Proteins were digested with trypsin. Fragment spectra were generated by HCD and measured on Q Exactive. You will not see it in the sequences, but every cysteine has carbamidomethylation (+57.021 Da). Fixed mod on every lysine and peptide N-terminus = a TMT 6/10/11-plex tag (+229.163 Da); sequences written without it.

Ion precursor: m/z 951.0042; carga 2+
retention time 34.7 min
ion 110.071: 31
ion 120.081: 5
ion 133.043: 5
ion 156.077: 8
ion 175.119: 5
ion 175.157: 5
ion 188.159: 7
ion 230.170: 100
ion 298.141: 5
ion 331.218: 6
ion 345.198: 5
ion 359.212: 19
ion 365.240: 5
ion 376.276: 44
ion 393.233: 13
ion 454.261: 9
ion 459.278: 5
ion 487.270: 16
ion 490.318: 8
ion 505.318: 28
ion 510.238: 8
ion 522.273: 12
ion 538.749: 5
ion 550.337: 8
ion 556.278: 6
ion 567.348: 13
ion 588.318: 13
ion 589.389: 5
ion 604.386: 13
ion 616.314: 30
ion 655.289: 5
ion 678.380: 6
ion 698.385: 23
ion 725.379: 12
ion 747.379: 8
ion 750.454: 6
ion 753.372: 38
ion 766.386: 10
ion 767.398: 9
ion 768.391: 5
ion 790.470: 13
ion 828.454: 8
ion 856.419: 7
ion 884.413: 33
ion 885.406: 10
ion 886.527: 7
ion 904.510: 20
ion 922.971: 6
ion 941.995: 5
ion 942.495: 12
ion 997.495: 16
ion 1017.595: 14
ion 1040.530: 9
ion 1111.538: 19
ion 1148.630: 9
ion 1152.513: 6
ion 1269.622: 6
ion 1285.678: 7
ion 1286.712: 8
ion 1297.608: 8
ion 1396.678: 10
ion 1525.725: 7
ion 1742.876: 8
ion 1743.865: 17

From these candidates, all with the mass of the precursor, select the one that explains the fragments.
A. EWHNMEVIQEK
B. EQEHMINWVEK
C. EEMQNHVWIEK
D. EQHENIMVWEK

B
The counts of b and y ions that match are 5 for A, 19 for B, 5 for C and 11 for D.

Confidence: firm
What each peak is: 376.276 y1; 505.318 y2; 604.386 y3; 790.470 y4; 904.510 y5; 1017.595 y6; 1148.630 y7; 1285.678 y8; 359.212 b1; 487.270 b2; 616.314 b3; 753.372 b4; 884.413 b5; 997.495 b6; 1111.538 b7; 556.278 b7++; 1297.608 b8; 1396.678 b9; 1525.725 b10; 331.218 a1; 459.278 a2; 588.318 a3; 725.379 a4; 856.419 a5; 1269.622 a8; 941.995 p-H2O++; 942.495 p-NH3++; 110.071 H immonium; 230.170 tag ion